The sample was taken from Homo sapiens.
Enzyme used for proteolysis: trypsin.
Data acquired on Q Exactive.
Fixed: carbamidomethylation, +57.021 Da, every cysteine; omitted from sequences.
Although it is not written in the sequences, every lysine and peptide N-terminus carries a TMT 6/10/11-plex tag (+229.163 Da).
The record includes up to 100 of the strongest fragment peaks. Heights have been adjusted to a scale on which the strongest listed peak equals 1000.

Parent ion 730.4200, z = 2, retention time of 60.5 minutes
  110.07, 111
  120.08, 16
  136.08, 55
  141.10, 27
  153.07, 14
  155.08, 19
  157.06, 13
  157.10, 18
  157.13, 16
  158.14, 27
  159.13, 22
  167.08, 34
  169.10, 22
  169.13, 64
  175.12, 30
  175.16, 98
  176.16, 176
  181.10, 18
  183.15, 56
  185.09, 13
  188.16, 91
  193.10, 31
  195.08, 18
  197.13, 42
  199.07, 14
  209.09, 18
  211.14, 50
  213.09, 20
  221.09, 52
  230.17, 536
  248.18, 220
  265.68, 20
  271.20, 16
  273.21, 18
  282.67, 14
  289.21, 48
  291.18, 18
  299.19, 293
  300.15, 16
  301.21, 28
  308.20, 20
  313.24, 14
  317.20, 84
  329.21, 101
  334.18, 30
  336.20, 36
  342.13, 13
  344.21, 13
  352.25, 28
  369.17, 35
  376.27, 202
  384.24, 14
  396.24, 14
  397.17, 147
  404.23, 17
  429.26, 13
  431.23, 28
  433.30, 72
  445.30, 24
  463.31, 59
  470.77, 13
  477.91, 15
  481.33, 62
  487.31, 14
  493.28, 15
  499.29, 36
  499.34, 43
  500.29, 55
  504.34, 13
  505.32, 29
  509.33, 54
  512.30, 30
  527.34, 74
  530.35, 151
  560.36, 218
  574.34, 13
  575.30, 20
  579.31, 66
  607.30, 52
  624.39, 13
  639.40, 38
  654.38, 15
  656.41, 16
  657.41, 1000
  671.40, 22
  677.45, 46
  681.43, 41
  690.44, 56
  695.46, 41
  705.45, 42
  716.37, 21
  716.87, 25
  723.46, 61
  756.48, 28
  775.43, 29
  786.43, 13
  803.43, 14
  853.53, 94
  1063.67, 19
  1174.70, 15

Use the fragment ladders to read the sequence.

The precursor at m/z 730.4200, charge 2+, has a neutral mass of 1458.825 Da.

Reading from the C-terminal end, the y series starts at water plus a proton (19.018):
y1 376.27: +357.25 = K(+229.16)
y2 463.31: +87.04 = S
y3 560.36: +97.05 = P
y4 657.41: +97.05 = P
y5 756.48: +99.07 = V
y6 853.53: +97.05 = P
y8 1063.67: +210.14 = possibly L/I + P
The whole peptide (MH+) lies 396.16 above the last y ion, matching S(+79.97) with the terminal +229.16

b-ion series, N-terminus onward, starting at 1.007 (a proton):
b1 397.17: +396.16 = S(+79.97) with the terminal +229.16
b3 607.30: +210.13 = possibly L/I + P
b5 803.43: +196.13 = possibly P + V

Together the steps give S[Phospho]<210.13>PVPPSK, with each open stretch written as its mass.

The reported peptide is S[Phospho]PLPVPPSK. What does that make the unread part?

PL weighs 210.137, for the gap of 210.13.
Total: 1458.825 Da calculated, 1458.825 Da from the precursor.

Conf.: secure
What each peak is: {"376.27": "y1", "463.31": "y2", "560.36": "y3", "657.41": "y4", "329.21": "y4^2", "756.48": "y5", "853.53": "y6", "1063.67": "y8", "397.17": "b1", "607.30": "b3", "803.43": "b5", "445.30": "y2-H2O", "639.40": "y4-H2O", "396.24": "b2-H3PO4", "509.33": "b3-H3PO4", "705.45": "b5-H3PO4", "369.17": "a1", "579.31": "a3", "775.43": "a5", "681.43": "precursor-H3PO4^2", "308.20": "internal PLP", "230.17": "intact tag"}